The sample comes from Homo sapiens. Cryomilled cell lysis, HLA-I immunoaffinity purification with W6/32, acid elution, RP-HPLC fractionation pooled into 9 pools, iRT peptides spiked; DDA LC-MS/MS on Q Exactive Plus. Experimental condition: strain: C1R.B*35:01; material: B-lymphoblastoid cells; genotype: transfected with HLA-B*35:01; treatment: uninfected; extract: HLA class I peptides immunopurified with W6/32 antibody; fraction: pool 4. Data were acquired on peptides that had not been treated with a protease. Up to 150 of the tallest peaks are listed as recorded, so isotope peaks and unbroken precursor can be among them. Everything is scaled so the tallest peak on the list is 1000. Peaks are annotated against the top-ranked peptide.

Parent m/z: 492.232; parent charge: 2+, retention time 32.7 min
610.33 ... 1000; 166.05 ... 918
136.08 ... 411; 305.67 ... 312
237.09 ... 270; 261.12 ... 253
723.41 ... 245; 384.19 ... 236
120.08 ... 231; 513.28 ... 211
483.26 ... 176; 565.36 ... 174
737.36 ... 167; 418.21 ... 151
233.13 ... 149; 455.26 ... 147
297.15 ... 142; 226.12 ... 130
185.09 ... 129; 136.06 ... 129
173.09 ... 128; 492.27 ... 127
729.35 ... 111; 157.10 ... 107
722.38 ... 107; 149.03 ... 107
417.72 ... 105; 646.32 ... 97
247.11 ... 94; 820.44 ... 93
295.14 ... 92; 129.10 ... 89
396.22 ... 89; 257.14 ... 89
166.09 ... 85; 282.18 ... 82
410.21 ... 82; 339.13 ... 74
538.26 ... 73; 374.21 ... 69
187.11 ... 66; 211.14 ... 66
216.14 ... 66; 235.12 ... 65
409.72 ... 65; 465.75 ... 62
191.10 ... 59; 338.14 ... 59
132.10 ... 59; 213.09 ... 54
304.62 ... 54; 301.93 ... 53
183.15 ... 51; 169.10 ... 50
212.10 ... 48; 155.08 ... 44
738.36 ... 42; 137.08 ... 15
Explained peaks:
- y1, 166.05
- y2, 237.09
- y3, 338.14
- b2, 185.09
- b4, 384.19
- b5, 483.26
- b6, 646.32
- y2-CH4SO, 173.09
- b3-H2O, 295.14
- b7-H2O, 729.35
- a2, 157.10
- a5, 455.26
- internal PQA, 297.15
- internal PQAV, 396.22
- Imm-Y, 136.08
- Imm-Y iso1, 137.08
Sequence: SPQAVYTAM(+15.99) [confident, 99%]
Chemical formula: C42H66N10O15S | Share of listed intensity explained: 37% | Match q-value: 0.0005 | Organism: Homo sapiens | Measured neutral mass: 982.449 Da